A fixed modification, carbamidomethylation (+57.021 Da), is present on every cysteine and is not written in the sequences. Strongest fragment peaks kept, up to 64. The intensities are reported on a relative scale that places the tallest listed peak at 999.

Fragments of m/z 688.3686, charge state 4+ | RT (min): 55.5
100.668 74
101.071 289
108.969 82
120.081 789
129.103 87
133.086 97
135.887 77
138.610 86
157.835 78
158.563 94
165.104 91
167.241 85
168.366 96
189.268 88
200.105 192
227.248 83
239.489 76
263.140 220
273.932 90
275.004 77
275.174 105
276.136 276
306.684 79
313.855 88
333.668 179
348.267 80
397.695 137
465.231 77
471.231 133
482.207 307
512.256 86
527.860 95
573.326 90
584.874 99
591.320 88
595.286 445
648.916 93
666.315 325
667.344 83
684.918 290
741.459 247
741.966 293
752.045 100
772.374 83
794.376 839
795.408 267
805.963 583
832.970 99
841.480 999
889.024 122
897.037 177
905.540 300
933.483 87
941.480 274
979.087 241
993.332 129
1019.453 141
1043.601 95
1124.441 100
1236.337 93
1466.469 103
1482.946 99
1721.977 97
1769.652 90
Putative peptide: HSQEIAQFQAELAEARAQLQLLQK
Match probability: 90%
Formula: C120H196N36O38 | Bonds covered: 8 of 23 | Protein match: Golgin subfamily A member 3 (GOLGA3, Q08378) | Organism: Homo sapiens
Ions assigned: 275.17 [y2] | 805.96 [y14 2+] | 841.48 [y15 2+] | 482.21 [b4] | 595.29 [b5] | 666.32 [b6] | 333.67 [b6 2+] | 794.38 [b7] | 397.70 [b7 2+] | 471.23 [b8 2+] | 129.10 [y1-H2O] | 306.68 [y5-NH3 2+] | 832.97 [y15-NH3 2+] | 200.11 [internal AQ] | 276.14 [internal QF] | 101.07 [Imm-Q] | 120.08 [Imm-F]

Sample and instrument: The material is from Homo sapiens. Protease used: trypsin. Peptide fragmentation: HCD.